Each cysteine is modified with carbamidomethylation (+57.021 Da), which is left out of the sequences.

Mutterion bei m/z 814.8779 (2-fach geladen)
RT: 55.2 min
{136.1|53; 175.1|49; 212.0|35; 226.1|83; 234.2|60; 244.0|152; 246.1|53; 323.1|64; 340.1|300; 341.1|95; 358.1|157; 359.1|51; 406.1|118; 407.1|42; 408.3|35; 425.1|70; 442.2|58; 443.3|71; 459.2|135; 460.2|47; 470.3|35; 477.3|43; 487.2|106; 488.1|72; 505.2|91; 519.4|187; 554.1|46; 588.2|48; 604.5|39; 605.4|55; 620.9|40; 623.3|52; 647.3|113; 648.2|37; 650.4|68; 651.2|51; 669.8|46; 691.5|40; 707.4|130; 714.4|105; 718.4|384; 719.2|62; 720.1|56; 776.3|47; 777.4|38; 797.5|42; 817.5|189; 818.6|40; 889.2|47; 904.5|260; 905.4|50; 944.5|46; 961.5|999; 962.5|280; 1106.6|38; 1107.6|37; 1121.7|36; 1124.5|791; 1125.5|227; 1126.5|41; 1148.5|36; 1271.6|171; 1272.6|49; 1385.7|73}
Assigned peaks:
  175.1 y1+
  246.1 y2+
  406.1 y3+
  519.4 y4+
  647.3 y5+
  718.4 y6+
  817.5 y7+
  904.5 y8+
  961.5 y9+
  1124.5 y10+
  1271.6 y11+
  1385.7 y12+
  244.0 b2+
  358.1 b3+
  505.2 b4+
  944.5 y9-NH3+
  1106.6 y10-H2O+
  226.1 b2-H2O+
  340.1 b3-H2O+
  487.2 b4-H2O+
  650.4 b5-H2O+
  477.3 a4+
  136.1 immonium Y
  359.1 b3+ isotope
  407.1 y3+ isotope
  648.2 y5+ isotope
  818.6 y7+ isotope
  905.4 y8+ isotope
  962.5 y9+ isotope
  1125.5 y10+ isotope
  1272.6 y11+ isotope
Candidate: ENNFYGSVAQLCAR
How sure: 99%
Alternative assignments: none close
Mods: only the fixed ones | Formula: C69H105N21O23S | Error: -0.0 ppm | Cleavages seen: 12 of 13 | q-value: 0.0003 | Measured neutral mass: 1627.741 Da | Residues whose order the peaks leave open: E1-N2

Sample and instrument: Protein digestion was performed with trypsin. Instrument: Orbitrap Fusion, HCD. Fragments were measured at unit resolution, so match them within 0.5 m/z.